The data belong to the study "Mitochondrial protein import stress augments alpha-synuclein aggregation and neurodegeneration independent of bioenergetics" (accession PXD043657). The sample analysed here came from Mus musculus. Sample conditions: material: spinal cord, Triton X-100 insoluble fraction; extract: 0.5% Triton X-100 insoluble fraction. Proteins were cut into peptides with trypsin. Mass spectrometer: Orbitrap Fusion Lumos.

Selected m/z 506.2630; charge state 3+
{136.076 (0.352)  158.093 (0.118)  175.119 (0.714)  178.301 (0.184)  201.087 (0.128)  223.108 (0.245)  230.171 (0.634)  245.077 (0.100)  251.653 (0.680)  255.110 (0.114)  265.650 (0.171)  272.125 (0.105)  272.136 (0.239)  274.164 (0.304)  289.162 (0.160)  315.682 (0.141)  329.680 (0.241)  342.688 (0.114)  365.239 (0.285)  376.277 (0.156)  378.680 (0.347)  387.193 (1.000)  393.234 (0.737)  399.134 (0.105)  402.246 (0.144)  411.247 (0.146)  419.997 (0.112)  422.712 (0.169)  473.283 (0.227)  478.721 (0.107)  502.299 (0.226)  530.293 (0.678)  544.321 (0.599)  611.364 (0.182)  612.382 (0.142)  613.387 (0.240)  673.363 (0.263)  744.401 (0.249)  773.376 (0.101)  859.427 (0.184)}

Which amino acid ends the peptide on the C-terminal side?
The residue is arginine (R).

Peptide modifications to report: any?
Yes, this peptide carries a TMT 6/10/11-plex tag on the N-terminus.

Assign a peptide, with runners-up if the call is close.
{"[TMT6plex]-YHQDAEAAINR": "99%"}

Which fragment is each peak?
b4²⁺: 387.193
b1: 393.234
y1: 175.119
b2: 530.293
cleaved tag: 230.171
y5: 544.321
immonium Y: 136.076
b4-NH3²⁺: 378.680
a1: 365.239
y6: 673.363
y7: 744.401
b3²⁺: 329.680
y2-NH3: 272.136
y4: 473.283
a2: 502.299
y8: 859.427
b2²⁺: 265.650
b5²⁺: 422.712
y2: 289.162
y3: 402.246
internal AE: 201.087
y1-NH3: 158.093
b6-NH3²⁺: 478.721
internal AEA: 272.125
b4: 773.376

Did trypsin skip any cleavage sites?
Missed cleavages: none.

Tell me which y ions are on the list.
y1, y2, y3, y4, y5, y6, y7 and y8.